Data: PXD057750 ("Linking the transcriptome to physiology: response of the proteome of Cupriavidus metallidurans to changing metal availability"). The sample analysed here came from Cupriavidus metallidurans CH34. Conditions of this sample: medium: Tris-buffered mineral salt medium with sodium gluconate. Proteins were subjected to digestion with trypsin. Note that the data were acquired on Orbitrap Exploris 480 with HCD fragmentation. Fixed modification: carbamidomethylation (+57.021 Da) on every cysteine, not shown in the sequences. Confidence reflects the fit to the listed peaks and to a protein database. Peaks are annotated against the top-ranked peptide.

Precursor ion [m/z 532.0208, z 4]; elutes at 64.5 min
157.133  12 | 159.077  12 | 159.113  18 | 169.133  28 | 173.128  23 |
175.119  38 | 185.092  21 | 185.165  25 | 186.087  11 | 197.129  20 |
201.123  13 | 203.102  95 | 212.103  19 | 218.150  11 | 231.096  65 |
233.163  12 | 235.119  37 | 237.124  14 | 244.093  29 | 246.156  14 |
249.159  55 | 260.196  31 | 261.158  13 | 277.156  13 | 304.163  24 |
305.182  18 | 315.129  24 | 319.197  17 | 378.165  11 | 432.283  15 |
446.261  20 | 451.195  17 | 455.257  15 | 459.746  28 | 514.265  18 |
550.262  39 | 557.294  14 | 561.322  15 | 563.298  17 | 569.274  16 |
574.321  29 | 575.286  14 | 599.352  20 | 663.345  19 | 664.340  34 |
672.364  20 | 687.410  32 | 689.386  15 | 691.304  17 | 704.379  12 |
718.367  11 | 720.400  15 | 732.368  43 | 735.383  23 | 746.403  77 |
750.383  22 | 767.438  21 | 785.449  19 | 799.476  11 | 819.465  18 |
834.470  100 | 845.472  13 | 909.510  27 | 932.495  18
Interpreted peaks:
175.119 y1 +R
563.298 y5
664.340 y6 +T
735.383 y7 +A
201.123 b2 +SL
459.746 b9++
173.128 a2
Sequence: SLGHTHTLAVCNVATSAMVR, very likely
Formula: C88H149N29O28S2 | Calculated monoisotopic mass: 2124.0568 Da | Mass error: -1.3 ppm | Matched intensity: 11% | Bond coverage: 6 of 19 | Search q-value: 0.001 | From protein: Glutamine--fructose-6-phosphate aminotransferase [isomerizing] (glmS, Q1LS03) | Location: 367-386
Further peaks fit a co-eluting peptide: HPSEVLSVGQEITAK (3+), giving y2 218.150, b2 235.119, y3 319.197, y4 432.283, b4 451.195, b5 550.262, y5 561.322, b6 663.345, y6 689.386, y7 746.403, b7 750.383, y8 845.472